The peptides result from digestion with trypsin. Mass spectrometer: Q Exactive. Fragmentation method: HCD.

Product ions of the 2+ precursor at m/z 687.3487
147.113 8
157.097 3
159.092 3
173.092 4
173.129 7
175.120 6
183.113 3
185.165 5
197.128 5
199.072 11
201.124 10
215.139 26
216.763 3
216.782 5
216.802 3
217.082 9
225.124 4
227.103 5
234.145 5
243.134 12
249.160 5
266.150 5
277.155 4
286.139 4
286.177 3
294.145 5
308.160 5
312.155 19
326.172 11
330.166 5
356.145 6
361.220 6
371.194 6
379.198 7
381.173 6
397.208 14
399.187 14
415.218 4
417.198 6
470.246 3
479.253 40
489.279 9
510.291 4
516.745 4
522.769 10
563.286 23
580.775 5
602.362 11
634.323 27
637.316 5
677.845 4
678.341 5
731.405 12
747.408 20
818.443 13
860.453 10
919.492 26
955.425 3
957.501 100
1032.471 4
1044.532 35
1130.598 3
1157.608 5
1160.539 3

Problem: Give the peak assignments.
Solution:
ion	m/z
int(SL-CO)	173.13
y1	175.12
int(SL-H2O)	183.11
b2-H2O	199.07
int(SL)	201.12
int(EI-CO)	215.14
b2	217.08
int(EI-H2O)	225.12
int(PE)	227.10
int(EI)	243.13
b3-H2O	312.16
b3	330.17
int(PEE)	356.15
y3	361.22
int(EIQ)	371.19
b4-H2O	399.19
b4	417.20
y8-H2O 2+	470.25
y8 2+	479.25
y4	489.28
y9 2+	522.77
y5	602.36
parent-H2O 2+	678.34
y6	731.41
y7	860.45
y8	957.50
y9	1044.53
y10	1157.61

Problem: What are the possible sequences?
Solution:
1) ESLSPEEIQSVR (0.99)